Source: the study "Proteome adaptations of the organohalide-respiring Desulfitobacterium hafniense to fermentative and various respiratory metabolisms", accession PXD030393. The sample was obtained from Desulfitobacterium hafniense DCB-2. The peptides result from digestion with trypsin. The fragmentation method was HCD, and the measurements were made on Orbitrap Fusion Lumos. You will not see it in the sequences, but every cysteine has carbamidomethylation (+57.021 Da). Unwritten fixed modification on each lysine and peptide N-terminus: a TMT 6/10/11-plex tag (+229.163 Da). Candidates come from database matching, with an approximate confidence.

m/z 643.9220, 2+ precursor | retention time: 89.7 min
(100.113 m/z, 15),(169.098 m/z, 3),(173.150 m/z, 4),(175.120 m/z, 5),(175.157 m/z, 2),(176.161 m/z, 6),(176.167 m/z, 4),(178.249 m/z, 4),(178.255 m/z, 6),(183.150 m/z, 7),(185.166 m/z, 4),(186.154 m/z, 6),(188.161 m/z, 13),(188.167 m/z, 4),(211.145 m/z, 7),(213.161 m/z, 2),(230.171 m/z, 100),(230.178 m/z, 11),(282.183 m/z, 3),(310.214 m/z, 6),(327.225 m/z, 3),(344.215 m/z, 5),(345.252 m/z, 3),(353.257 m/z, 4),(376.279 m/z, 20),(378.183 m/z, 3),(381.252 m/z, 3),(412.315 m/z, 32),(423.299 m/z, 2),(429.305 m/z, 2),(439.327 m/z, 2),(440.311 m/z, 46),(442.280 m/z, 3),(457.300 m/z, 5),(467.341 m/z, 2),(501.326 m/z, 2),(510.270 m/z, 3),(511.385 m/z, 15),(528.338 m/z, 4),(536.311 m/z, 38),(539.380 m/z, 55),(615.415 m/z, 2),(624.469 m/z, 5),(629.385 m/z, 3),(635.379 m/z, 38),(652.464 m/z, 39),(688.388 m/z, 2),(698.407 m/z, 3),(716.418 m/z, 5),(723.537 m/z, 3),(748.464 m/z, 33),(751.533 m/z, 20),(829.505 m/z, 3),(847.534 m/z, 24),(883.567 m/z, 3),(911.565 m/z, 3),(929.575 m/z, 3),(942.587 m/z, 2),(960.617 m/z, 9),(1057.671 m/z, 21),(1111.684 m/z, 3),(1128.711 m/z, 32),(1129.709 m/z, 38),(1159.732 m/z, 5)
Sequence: PIVIVCK 99%
Modified residues: only the fixed ones
Formula: C54[13C]8H109N11[15N]2O13S
Calculated mass: 1285.8198 Da
Precursor error: +7.5 ppm
Explained intensity: 64%
Bonds covered: 6 of 6
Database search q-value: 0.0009
Protein: Rhodanese domain protein (Dhaf_3866, B8FS94)
Observed mass: 1285.829 Da
Residues whose order the peaks leave open: none
Labelled peaks: 185.166 (IV-CO internal), 213.161 (IV internal), 230.171 (tag ion), 327.225 (b1), 376.279 (y1), 412.315 (a2), 440.311 (b2), 511.385 (a3), 536.311 (y2), 539.380 (b3), 624.469 (a4), 635.379 (y3), 652.464 (b4), 723.537 (a5), 748.464 (y4), 751.533 (b5), 847.534 (y5), 883.567 (a6), 911.565 (b6), 960.617 (y6)